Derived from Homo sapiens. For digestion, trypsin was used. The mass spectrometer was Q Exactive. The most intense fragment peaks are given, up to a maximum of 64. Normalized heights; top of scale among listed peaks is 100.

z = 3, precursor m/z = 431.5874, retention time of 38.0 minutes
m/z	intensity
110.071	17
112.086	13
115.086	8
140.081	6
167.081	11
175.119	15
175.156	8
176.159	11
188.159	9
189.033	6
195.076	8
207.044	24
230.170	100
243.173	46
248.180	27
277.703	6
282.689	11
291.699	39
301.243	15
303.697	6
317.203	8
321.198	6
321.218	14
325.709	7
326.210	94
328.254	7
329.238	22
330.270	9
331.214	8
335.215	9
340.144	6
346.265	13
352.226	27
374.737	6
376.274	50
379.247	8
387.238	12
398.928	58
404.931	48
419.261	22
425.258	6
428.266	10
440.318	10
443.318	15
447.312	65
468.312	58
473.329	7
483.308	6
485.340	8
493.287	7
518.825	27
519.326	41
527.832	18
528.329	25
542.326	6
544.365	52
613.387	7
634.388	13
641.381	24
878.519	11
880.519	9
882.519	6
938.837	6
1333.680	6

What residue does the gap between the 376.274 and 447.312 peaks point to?
Observed difference: 71.038. Matching residue: alanine (A). Residue mass: 71.037.

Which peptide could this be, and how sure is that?
1) [TMT6plex]-VRPS[Phospho]PAK[TMT6plex] | 0.99

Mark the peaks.
230.170: tag ion
326.210: b4-98^2+
447.312: y2
468.312: b2-17
398.928: precursor-98^3+
544.365: y3
376.274: y1
243.173: b2^2+
291.699: b3^2+
329.238: b1
301.243: a1
112.086: imm R-17
485.340: b2
613.387: y4-98
374.737: b5-98^2+

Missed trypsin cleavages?
No missed cleavages.

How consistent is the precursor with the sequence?
The computed m/z is 431.5879; the error is therefore -1.2 ppm.

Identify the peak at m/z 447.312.
What appears at m/z 447.312 is y2, namely the last 2 residues (AK), charge 1+.

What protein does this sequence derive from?
Telomeric repeat-binding factor 2-interacting protein 1 (TERF2IP, Q9NYB0), residues 33 to 39.